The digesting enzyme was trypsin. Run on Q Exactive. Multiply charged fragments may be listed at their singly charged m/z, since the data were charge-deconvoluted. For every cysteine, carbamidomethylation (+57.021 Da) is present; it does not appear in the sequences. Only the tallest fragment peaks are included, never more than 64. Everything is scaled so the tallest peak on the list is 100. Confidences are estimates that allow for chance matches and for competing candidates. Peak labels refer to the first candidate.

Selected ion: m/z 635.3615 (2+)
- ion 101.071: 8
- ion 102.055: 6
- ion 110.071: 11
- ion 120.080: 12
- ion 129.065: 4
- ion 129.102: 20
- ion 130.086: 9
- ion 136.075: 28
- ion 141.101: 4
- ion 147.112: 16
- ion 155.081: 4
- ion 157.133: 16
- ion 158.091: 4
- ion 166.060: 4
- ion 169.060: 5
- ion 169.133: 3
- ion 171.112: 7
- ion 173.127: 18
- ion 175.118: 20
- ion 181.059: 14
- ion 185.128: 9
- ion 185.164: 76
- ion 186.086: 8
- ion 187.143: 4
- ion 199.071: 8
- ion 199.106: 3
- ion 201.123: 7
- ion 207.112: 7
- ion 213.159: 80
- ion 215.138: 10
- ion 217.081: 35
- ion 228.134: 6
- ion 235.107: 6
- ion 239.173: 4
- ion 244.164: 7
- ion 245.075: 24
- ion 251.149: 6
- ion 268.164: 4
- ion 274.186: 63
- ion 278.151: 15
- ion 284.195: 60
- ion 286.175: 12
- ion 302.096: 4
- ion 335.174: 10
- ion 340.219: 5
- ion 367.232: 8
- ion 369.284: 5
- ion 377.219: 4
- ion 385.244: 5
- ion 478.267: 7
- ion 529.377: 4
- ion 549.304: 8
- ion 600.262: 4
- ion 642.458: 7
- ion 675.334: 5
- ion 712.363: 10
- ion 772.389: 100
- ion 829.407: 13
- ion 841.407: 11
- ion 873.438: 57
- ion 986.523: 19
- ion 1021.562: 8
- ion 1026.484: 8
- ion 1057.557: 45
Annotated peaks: imm(Q) at 101.071 | internal AI-CO at 157.133 | y1-NH3 at 158.091 | internal VA at 171.112 | y1 at 175.118 | internal AI at 185.128 | a2 at 185.164 | internal QG at 186.086 | internal IT-CO at 187.143 | internal TP at 199.106 | b2 at 213.159 | internal IT at 215.138 | internal AIT-H2O at 268.164 | y2 at 274.186 | b3 at 284.195 | internal AIT at 286.175 | internal VAIT at 385.244 | y6 at 675.334 | y7 at 772.389 | y8 at 873.438 | y9 at 986.523 | y10 at 1057.557
Candidate sequences:
  IVAITPTQGDVR	0.99
Modifications: none; Chemical formula: C55H96N16O18; Matched intensity: 61%; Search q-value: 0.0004; Observed mass: 1268.708 Da; Order taken from the database: I1-V2, T7-D10